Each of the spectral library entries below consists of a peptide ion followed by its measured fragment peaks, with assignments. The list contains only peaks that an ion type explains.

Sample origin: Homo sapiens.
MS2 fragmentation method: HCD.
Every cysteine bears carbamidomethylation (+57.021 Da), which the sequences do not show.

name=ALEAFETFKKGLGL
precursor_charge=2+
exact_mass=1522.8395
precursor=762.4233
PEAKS
m/z: 120.080 | rel: 19 | id: F immonium
m/z: 157.133 | rel: 100 | id: a(2)
m/z: 185.128 | rel: 90 | id: b(2)
m/z: 191.117 | rel: 4 | id: int(AF-CO)
m/z: 201.085 | rel: 13 | id: int(EA)
m/z: 215.137 | rel: 4 | id: int(LE-CO)
m/z: 219.111 | rel: 9 | id: int(AF)
m/z: 243.132 | rel: 9 | id: int(LE)
m/z: 314.169 | rel: 68 | id: b(3)
m/z: 341.215 | rel: 3 | id: y(4)-H2O
m/z: 348.152 | rel: 11 | id: int(EAF)
m/z: 360.152 | rel: 3 | id: int(FET-H2O)
m/z: 378.164 | rel: 3 | id: int(FET)
m/z: 385.207 | rel: 30 | id: b(4)
m/z: 449.198 | rel: 3 | id: int(AFET)
m/z: 487.319 | rel: 39 | id: y(5)
m/z: 504.277 | rel: 9 | id: a(5)
m/z: 532.272 | rel: 9 | id: b(5)
m/z: 570.321 | rel: 19 | id: y(10)++
m/z: 605.843 | rel: 22 | id: y(11)++
m/z: 606.343 | rel: 27 | id: y(11)++ iso1
m/z: 615.414 | rel: 28 | id: y(6)
m/z: 661.356 | rel: 20 | id: y(12)-H2O++
m/z: 670.363 | rel: 37 | id: y(12)++
m/z: 726.899 | rel: 12 | id: y(13)++
m/z: 727.404 | rel: 16 | id: y(13)++ iso1
m/z: 753.412 | rel: 9 | id: p-H2O++
m/z: 863.532 | rel: 62 | id: y(8)
m/z: 891.422 | rel: 3 | id: b(8)-H2O
m/z: 974.553 | rel: 14 | id: y(9)-H2O
m/z: 992.570 | rel: 76 | id: y(9)
m/z: 1139.641 | rel: 74 | id: y(10)
m/z: 1210.677 | rel: 50 | id: y(11)
m/z: 1339.724 | rel: 34 | id: y(12)
Estimated confidence: 99%

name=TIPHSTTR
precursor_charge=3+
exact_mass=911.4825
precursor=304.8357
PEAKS
m/z: 110.072 | rel: 29 | id: H immonium
m/z: 112.088 | rel: 1 | id: R-NH3 immonium
m/z: 158.093 | rel: 3 | id: y(1)-NH3
m/z: 175.120 | rel: 12 | id: y(1)
m/z: 187.145 | rel: 100 | id: a(2)
m/z: 189.114 | rel: 2 | id: y(3)++
m/z: 207.089 | rel: 1 | id: int(HS-H2O)
m/z: 207.125 | rel: 8 | id: int(PH-CO)
m/z: 215.140 | rel: 5 | id: b(2)
m/z: 225.100 | rel: 3 | id: int(HS)
m/z: 235.120 | rel: 53 | id: int(PH)
m/z: 259.141 | rel: 4 | id: y(2)-NH3
m/z: 276.169 | rel: 2 | id: y(2)
m/z: 292.153 | rel: 17 | id: y(5)-H2O++
m/z: 301.158 | rel: 20 | id: y(5)++
m/z: 340.680 | rel: 7 | id: y(6)-H2O++
m/z: 349.684 | rel: 6 | id: y(6)++
m/z: 377.217 | rel: 10 | id: y(3)
m/z: 446.239 | rel: 11 | id: y(4)-H2O
m/z: 464.249 | rel: 73 | id: y(4)
m/z: 583.298 | rel: 4 | id: y(5)-H2O
m/z: 601.309 | rel: 18 | id: y(5)
Estimated confidence: 99%

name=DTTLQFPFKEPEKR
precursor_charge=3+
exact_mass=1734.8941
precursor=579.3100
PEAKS
m/z: 120.082 | rel: 9 | id: F immonium
m/z: 175.121 | rel: 32 | id: y(1)
m/z: 187.146 | rel: 38 | id: int(TL-CO)
m/z: 189.089 | rel: 100 | id: a(2)
m/z: 197.130 | rel: 6 | id: int(TL-H2O)
m/z: 199.073 | rel: 32 | id: b(2)-H2O
m/z: 215.141 | rel: 16 | id: int(TL)
m/z: 217.084 | rel: 44 | id: b(2)
m/z: 217.135 | rel: 14 | id: int(FP-CO)
m/z: 242.152 | rel: 28 | id: int(LQ)
m/z: 245.131 | rel: 13 | id: int(FP)
m/z: 248.142 | rel: 18 | id: int(QF-CO)
m/z: 265.161 | rel: 11 | id: y(4)++
m/z: 276.137 | rel: 10 | id: int(QF)
m/z: 300.122 | rel: 68 | id: b(3)-H2O
m/z: 303.217 | rel: 65 | id: y(2)
m/z: 318.133 | rel: 11 | id: b(3)
m/z: 320.677 | rel: 5 | id: y(5)-H2O++
m/z: 325.190 | rel: 7 | id: int(TLQ-H2O)
m/z: 343.201 | rel: 25 | id: int(TLQ)
m/z: 373.228 | rel: 16 | id: int(PFK)
m/z: 389.222 | rel: 5 | id: int(LQF)
m/z: 393.731 | rel: 8 | id: y(6)++
m/z: 413.207 | rel: 10 | id: b(4)-H2O
m/z: 467.266 | rel: 8 | id: y(7)++
m/z: 490.271 | rel: 6 | id: int(TLQF)
m/z: 502.272 | rel: 10 | id: int(PFKE)
m/z: 507.286 | rel: 5 | id: y(12)+++
m/z: 515.793 | rel: 75 | id: y(8)++
m/z: 520.296 | rel: 6 | id: int(FPFK)
m/z: 529.314 | rel: 72 | id: y(4)
m/z: 573.307 | rel: 7 | id: p-H2O+++
m/z: 589.328 | rel: 65 | id: y(9)++
m/z: 644.352 | rel: 21 | id: y(10)-H2O++
m/z: 644.847 | rel: 55 | id: y(10)-NH3++
m/z: 653.358 | rel: 35 | id: y(10)++
m/z: 658.357 | rel: 31 | id: y(5)
m/z: 709.900 | rel: 58 | id: y(11)++
m/z: 751.915 | rel: 7 | id: y(12)-NH3++
m/z: 760.425 | rel: 87 | id: y(12)++
m/z: 786.453 | rel: 20 | id: y(6)
m/z: 933.524 | rel: 14 | id: y(7)
m/z: 1030.578 | rel: 75 | id: y(8)
m/z: 1177.648 | rel: 13 | id: y(9)
Estimated confidence: 99%

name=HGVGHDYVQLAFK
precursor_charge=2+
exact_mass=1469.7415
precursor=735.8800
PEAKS
m/z: 110.072 | rel: 29 | id: H immonium
m/z: 120.081 | rel: 15 | id: F immonium
m/z: 129.103 | rel: 25 | id: y(1)-H2O
m/z: 130.087 | rel: 12 | id: y(1)-NH3
m/z: 147.113 | rel: 25 | id: y(1)
m/z: 167.093 | rel: 4 | id: a(2)
m/z: 195.088 | rel: 56 | id: b(2)
m/z: 214.120 | rel: 3 | id: int(GVG)
m/z: 276.145 | rel: 22 | id: b(3)-H2O
m/z: 276.172 | rel: 11 | id: y(2)-H2O
m/z: 294.155 | rel: 19 | id: b(3)
m/z: 294.182 | rel: 47 | id: y(2)
m/z: 302.135 | rel: 4 | id: b(6)++
m/z: 323.182 | rel: 4 | id: a(4)
m/z: 351.178 | rel: 10 | id: b(4)
m/z: 365.219 | rel: 29 | id: y(3)
m/z: 383.669 | rel: 8 | id: b(7)++
m/z: 433.202 | rel: 10 | id: b(8)++
m/z: 478.305 | rel: 13 | id: y(4)
m/z: 488.230 | rel: 15 | id: b(5)
m/z: 497.232 | rel: 100 | id: b(9)++
m/z: 544.767 | rel: 3 | id: b(10)-H2O++
m/z: 545.267 | rel: 3 | id: b(10)-NH3++
m/z: 553.775 | rel: 57 | id: b(10)++
m/z: 589.291 | rel: 41 | id: b(11)++
m/z: 603.263 | rel: 20 | id: b(6)
m/z: 606.363 | rel: 12 | id: y(5)
m/z: 638.839 | rel: 7 | id: y(11)++
m/z: 667.351 | rel: 43 | id: y(12)++
m/z: 705.431 | rel: 4 | id: y(6)
m/z: 726.875 | rel: 14 | id: p-H2O++
m/z: 727.372 | rel: 16 | id: p-NH3++
m/z: 766.328 | rel: 7 | id: b(7)
m/z: 837.404 | rel: 4 | id: a(8)
m/z: 865.393 | rel: 18 | id: b(8)
m/z: 868.487 | rel: 12 | id: y(7)
m/z: 983.518 | rel: 14 | id: y(8)
m/z: 993.460 | rel: 23 | id: b(9)
m/z: 1078.552 | rel: 4 | id: a(10)
m/z: 1106.545 | rel: 19 | id: b(10)
m/z: 1120.588 | rel: 10 | id: y(9)
m/z: 1177.590 | rel: 62 | id: b(11)
m/z: 1276.674 | rel: 11 | id: y(11)
m/z: 1324.654 | rel: 7 | id: b(12)
m/z: 1333.705 | rel: 10 | id: y(12)
Estimated confidence: 99%